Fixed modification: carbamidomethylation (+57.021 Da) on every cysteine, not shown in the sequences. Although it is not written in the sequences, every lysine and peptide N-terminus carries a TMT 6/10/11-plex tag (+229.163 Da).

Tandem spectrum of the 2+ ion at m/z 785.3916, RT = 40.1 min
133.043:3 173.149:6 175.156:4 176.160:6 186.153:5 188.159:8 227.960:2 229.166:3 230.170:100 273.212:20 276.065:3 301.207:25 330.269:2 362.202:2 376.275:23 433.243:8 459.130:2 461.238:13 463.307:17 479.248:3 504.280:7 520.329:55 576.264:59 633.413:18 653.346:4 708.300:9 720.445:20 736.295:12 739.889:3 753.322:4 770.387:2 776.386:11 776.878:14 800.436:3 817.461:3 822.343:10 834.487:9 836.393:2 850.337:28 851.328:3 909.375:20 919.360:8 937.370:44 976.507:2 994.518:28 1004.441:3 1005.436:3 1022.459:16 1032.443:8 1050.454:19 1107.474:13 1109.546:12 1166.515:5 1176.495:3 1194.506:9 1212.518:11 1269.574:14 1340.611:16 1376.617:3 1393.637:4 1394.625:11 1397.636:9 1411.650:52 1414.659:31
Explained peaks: y1 +K 376.275; y2 +S 463.307; y3 +G 520.329; y4 +I 633.413; y5 +S 720.445; y6 +N 834.487; y7 +C 994.518; y8 +D 1109.546; y9 +C 1269.574; b1 +A 301.207; b2 +C 461.238; b3 +D 576.264; b4 +C 736.295; b5 +N 850.337; b6 +S 937.370; b7 +I 1050.454; b8 +G 1107.474; b9 +S 1194.506; y6-NH3 817.461; y7-H2O 976.507; b6-H2O 919.360; b7-H2O 1032.443; b9-H2O 1176.495; a1 273.212; a2 433.243; a4 708.300; a5 822.343; a6 909.375; a7 1022.459; a9 1166.515; p-H2O++ 776.386; p-NH3++ 776.878; internal CD 276.065; Imm-C(cam) 133.043; whole tag 230.170
Top candidate: ACDCNSIGSK
Conf.: 0.99
PTMs: only the fixed ones | Monoisotopic mass: 1568.7693 Da | Explained intensity: 76% | Bond coverage: 9 of 9 | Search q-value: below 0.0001 | Precursor neutral mass: 1568.769 Da

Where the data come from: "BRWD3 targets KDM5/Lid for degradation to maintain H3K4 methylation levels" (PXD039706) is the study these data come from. Taxonomy: Drosophila melanogaster. Sample conditions: material: embryos; time: 18-24 h after egg laying; extract: anti-HA immunoprecipitation; mixed conditions: BRWD3-HA IP and Oregon-R control IP, 3 replicates each. Protease for the digest: trypsin. Note that the data were acquired on Orbitrap Fusion with HCD fragmentation.